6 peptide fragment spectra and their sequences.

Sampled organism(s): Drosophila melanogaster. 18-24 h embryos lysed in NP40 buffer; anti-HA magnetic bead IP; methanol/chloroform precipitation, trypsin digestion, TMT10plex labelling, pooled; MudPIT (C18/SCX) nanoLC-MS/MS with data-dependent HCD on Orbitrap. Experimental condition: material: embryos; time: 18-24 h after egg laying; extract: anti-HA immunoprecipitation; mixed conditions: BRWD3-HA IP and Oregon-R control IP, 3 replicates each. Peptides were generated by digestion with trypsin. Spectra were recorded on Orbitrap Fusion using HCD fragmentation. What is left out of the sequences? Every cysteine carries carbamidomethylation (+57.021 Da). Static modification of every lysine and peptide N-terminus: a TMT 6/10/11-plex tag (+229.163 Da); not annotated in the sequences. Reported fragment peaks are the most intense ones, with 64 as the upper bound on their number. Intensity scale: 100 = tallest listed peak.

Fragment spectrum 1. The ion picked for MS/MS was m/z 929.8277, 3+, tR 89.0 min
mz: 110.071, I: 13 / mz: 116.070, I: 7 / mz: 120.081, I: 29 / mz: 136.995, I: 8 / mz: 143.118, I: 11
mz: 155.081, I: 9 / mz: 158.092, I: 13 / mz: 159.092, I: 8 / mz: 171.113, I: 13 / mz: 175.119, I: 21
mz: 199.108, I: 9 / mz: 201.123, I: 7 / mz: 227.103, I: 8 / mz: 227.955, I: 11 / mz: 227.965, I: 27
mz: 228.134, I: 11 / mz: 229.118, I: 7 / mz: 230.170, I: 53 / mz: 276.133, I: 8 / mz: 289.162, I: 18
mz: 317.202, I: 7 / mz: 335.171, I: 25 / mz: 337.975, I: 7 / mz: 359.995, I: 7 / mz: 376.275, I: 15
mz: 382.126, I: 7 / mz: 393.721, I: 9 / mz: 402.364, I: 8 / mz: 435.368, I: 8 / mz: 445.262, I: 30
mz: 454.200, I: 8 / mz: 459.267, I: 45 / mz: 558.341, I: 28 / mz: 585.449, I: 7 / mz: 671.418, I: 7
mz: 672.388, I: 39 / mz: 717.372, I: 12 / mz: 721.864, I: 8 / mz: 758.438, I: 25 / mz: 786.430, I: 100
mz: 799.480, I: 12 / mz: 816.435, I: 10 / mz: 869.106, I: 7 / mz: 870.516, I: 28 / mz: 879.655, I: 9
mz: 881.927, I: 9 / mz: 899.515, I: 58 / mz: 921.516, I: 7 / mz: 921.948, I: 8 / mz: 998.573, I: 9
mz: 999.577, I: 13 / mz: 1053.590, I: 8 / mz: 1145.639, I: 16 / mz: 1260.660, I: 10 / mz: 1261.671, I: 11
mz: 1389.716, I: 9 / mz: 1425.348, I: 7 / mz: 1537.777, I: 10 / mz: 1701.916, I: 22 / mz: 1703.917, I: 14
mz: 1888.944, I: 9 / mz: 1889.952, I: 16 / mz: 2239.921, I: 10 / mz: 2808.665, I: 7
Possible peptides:
1. SQINNLPGPTFEDFQAQLVGIGGR (confident)
What each peak is: 175.119 = y1 +R, 289.162 = y3 +GG, 459.267 = y5 +GI, 671.418 = y7 +LV, 799.480 = y8 +Q, 870.516 = y9 +A, 998.573 = y10 +Q, 1145.639 = y11 +F, 1260.660 = y12 +D, 1389.716 = y13 +E, 1888.944 = y18, 317.202 = b1 +S, 445.262 = b2 +Q, 558.341 = b3 +I, 672.388 = b4 +N, 786.430 = b5 +N, 899.515 = b6 +L, 1053.590 = b8 +PG, 158.092 = y1-NH3, 758.438 = a5, 143.118 = GI-CO internal, 155.081 = PG internal, 171.113 = GI internal, 199.108 = PT internal, 228.134 = IN internal, 276.133 = FQ internal, 120.081 = immonium F, 230.170 = cleaved tag, 1261.671 = y12 M+1, 1889.952 = y18 M+1

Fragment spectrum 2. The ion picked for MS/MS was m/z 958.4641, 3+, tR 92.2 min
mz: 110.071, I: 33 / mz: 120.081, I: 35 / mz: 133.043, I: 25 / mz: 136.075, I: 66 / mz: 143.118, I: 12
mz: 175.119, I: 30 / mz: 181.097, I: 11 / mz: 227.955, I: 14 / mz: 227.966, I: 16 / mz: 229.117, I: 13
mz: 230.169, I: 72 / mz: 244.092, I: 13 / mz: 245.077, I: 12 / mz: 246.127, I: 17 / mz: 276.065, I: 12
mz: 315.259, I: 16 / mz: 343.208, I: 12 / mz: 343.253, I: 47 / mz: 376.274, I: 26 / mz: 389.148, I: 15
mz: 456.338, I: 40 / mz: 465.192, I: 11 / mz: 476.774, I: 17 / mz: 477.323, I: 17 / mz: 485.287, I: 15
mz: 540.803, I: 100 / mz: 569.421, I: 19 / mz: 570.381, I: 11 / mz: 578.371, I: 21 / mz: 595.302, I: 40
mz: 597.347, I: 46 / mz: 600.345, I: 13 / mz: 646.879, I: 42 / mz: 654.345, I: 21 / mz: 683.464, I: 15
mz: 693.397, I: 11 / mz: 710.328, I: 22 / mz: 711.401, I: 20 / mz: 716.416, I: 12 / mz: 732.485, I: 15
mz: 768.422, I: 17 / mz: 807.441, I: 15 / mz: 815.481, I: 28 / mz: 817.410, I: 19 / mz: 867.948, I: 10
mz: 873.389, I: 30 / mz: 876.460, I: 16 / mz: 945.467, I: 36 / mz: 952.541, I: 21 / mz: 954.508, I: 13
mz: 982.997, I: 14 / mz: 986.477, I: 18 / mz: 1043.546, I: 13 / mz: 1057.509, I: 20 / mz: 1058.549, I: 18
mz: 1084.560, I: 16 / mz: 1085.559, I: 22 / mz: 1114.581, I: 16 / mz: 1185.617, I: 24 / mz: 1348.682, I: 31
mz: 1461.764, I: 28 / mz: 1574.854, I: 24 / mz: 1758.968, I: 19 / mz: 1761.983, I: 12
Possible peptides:
1. YGFGYQLCDEGIGVMFNDTTK (confident)
What each peak is: 376.274 = y1 +K, 477.323 = y2 +T, 578.371 = y3 +T, 693.397 = y4 +D, 807.441 = y5 +N, 954.508 = y6 +F, 1085.559 = y7 +M, 654.345 = b4, 817.410 = b5 +Y, 945.467 = b6 +Q, 1058.549 = b7 +L, 389.148 = LCD internal, 120.081 = immonium F, 133.043 = immonium C(cam), 136.075 = immonium Y, 230.169 = cleaved tag

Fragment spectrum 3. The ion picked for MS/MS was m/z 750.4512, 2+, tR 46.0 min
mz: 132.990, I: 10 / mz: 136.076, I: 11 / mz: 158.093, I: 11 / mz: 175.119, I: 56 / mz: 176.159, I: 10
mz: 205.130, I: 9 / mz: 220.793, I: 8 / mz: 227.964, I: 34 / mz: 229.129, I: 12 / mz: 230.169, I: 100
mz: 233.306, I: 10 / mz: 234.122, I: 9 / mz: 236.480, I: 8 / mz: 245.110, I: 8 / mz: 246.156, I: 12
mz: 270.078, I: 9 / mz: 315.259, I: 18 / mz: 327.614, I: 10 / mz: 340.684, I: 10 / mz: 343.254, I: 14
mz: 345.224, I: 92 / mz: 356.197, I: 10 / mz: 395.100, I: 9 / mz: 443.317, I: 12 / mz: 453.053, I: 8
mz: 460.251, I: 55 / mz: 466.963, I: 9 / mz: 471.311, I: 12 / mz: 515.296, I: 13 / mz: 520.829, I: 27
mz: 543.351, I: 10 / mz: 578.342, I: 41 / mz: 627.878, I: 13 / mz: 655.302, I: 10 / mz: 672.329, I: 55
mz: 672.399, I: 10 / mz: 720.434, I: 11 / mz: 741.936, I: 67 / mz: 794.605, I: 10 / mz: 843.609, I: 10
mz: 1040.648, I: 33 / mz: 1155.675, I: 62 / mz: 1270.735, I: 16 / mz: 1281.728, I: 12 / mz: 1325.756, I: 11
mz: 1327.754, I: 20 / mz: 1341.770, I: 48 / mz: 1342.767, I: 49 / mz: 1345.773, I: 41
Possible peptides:
1. LQKPDDVAR (confident)
What each peak is: 175.119 = y1 +R, 246.156 = y2 +A, 345.224 = y3 +V, 460.251 = y4 +D, 672.329 = y6 +PD, 515.296 = y7++ +K, 343.254 = b1 +L, 471.311 = b2 +Q, 1040.648 = b5 +KPD, 520.829 = b5++, 1155.675 = b6 +D, 578.342 = b6++, 627.878 = b7++ +V, 158.093 = y1-NH3, 229.129 = y2-NH3, 655.302 = y6-NH3, 315.259 = a1, 443.317 = a2, 741.936 = precursor-NH3++, 230.169 = cleaved tag

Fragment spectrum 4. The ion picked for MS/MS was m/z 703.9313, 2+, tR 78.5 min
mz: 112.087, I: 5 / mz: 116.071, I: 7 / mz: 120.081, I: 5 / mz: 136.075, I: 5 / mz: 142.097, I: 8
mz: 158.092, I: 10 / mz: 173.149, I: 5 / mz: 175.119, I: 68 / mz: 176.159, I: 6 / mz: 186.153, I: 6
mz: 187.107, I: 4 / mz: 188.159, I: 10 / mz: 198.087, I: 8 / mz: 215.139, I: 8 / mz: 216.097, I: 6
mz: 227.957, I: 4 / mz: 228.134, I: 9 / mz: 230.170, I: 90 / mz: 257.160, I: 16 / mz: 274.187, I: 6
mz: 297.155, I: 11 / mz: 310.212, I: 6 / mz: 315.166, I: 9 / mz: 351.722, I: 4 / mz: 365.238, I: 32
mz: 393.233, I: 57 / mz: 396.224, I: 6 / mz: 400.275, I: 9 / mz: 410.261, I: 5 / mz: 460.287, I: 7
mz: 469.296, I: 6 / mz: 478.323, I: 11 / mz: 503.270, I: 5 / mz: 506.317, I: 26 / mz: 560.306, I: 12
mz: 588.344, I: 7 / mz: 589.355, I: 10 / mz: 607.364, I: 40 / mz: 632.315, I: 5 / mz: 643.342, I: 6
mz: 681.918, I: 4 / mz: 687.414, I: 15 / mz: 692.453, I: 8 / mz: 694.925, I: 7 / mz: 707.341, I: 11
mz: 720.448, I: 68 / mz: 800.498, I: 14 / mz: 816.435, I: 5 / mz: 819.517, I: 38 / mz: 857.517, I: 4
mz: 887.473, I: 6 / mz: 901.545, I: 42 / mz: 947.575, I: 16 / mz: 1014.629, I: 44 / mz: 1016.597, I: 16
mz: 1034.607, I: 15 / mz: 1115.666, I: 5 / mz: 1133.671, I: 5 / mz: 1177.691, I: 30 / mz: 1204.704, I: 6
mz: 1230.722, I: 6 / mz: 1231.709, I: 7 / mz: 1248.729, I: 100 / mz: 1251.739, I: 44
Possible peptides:
1. YITIVQSVVR (confident)
What each peak is: 175.119 = y1 +R, 274.187 = y2 +V, 460.287 = y4 +SV, 588.344 = y5 +Q, 687.414 = y6 +V, 800.498 = y7 +I, 901.545 = y8 +T, 1014.629 = y9 +I, 393.233 = b1 +Y, 506.317 = b2 +I, 607.364 = b3 +T, 720.448 = b4 +I, 819.517 = b5 +V, 947.575 = b6 +Q, 1034.607 = b7 +S, 1133.671 = b8 +V, 158.092 = y1-NH3, 257.160 = y2-NH3, 589.355 = b3-H2O, 1016.597 = b7-H2O, 1115.666 = b8-H2O, 365.238 = a1, 478.323 = a2, 692.453 = a4, 694.925 = precursor-H2O++, 187.107 = SV internal, 198.087 = QS-H2O internal, 215.139 = IT internal, 216.097 = QS internal, 228.134 = VQ internal, 297.155 = VQS-H2O internal, 315.166 = VQS internal, 112.087 = immonium R-NH3, 136.075 = immonium Y, 230.170 = cleaved tag

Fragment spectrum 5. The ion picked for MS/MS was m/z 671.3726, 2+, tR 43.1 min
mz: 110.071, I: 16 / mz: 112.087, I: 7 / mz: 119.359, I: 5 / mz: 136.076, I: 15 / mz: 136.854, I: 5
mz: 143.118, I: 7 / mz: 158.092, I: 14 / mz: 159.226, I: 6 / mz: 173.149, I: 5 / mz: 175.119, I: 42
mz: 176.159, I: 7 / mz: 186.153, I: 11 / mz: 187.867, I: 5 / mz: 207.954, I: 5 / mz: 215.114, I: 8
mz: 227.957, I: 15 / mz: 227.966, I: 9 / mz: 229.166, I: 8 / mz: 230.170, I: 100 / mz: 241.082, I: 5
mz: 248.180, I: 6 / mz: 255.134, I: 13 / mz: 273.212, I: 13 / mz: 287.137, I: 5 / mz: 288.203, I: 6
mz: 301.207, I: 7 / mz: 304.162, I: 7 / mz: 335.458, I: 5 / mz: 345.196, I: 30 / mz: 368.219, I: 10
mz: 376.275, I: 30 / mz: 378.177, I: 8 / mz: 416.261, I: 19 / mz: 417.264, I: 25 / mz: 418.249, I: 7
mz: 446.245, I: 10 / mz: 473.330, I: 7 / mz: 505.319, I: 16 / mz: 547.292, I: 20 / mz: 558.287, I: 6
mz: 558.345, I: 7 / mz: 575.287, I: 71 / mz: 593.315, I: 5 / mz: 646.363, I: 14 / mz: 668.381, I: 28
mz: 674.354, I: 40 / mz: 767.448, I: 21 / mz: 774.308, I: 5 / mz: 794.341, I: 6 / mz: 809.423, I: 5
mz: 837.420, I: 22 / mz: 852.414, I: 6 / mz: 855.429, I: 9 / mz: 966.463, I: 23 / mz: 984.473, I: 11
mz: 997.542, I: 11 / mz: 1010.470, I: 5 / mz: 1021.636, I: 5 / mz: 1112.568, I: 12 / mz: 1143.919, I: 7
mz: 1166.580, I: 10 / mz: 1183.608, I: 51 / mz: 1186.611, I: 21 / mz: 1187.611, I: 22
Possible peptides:
1. DTEVYEK (fairly confident)
What each peak is: 376.275 = y1 +K, 505.319 = y2 +E, 668.381 = y3 +Y, 767.448 = y4 +V, 997.542 = y6 +TE, 345.196 = b1 +D, 446.245 = b2 +T, 575.287 = b3 +E, 674.354 = b4 +V, 837.420 = b5 +Y, 966.463 = b6 +E, 418.249 = a2, 547.292 = a3, 646.363 = a4, 809.423 = a5, 136.076 = immonium Y, 230.170 = cleaved tag

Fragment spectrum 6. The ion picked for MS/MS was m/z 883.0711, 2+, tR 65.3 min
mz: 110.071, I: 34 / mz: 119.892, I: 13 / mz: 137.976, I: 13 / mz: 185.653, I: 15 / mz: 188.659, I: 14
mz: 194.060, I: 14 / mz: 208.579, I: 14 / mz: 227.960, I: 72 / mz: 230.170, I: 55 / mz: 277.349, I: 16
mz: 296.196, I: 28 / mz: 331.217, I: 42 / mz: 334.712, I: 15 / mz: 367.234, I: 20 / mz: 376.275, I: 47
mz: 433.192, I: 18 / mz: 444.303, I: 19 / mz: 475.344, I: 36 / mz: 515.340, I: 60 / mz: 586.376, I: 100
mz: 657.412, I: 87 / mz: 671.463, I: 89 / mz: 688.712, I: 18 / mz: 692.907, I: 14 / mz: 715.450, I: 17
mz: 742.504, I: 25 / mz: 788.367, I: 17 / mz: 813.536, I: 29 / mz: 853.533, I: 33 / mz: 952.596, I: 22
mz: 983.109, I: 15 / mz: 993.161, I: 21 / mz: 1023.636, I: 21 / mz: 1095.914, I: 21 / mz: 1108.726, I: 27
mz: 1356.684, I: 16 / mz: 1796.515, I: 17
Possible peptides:
1. TLAAAPVVAAPVVK (confident)
What each peak is: 376.275 = y1 +K, 475.344 = y2 +V, 671.463 = y4 +PV, 742.504 = y5 +A, 813.536 = y6 +A, 1108.726 = y9 +PVV, 331.217 = b1 +T, 444.303 = b2 +L, 515.340 = b3 +A, 586.376 = b4 +A, 657.412 = b5 +A, 853.533 = b7 +PV, 952.596 = b8 +V, 1023.636 = b9 +A, 296.196 = PVV internal, 367.234 = APVV internal, 230.170 = cleaved tag